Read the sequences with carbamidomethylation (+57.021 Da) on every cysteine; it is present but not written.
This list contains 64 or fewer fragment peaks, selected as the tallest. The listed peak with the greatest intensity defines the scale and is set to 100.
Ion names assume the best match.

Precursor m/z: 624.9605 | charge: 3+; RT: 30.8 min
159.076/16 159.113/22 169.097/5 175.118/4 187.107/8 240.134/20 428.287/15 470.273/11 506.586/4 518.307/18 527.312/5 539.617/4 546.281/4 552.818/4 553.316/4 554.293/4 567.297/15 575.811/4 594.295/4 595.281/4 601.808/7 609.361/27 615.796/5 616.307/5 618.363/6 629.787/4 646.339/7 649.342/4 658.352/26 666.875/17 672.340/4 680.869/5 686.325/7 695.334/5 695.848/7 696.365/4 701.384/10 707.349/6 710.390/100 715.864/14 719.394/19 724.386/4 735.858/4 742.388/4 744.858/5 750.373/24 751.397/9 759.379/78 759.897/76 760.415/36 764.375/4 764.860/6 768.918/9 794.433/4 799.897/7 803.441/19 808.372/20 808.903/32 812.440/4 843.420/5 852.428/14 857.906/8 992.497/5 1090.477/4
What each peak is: 159.076 [b2], 240.134 [b3-H2O], 428.287 [y4], 518.307 [y9-H3PO4++], 567.297 [y9++], 595.281 [y5], 601.808 [y10-H3PO4++], 658.352 [y11-H3PO4++], 707.349 [y11++], 715.864 [y12-H3PO4++], 751.397 [y6], 759.379 [y13-H3PO4++], 764.860 [y12++], 808.372 [y13++], 808.903 [y14-H3PO4++], 852.428 [y15-H3PO4++], 857.906 [y14++]
Proposed peptides: {"ASVSDLS(+79.97)PRERS(+79.97)PALK": 0.99}
PTMs: phosphorylation on S7 and phosphorylation on S12 | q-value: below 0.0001 | Protein match: Thyroid hormone receptor-associated protein 3 (Thrap3, Q569Z6) | Position in protein: 237-252 | Protein's organism: Mus musculus | Residues the ladder does not order: A1-S2, L6-S7, P8-E10, P13-K16

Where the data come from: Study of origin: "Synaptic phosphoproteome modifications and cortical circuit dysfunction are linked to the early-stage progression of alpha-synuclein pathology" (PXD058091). Taxon: Mus musculus. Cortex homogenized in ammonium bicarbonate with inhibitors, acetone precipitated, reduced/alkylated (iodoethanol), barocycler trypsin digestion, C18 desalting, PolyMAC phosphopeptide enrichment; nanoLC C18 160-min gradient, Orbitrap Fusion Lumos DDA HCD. The sample: strain: C57; material: sensorimotor cortex homogenate; treatment: monomeric alpha-synuclein (control); time: 3 months post-injection; extract: phosphopeptide enrichment (PolyMAC). The digesting enzyme was trypsin. Tandem mass spectra were obtained on Orbitrap Fusion Lumos by means of HCD fragmentation.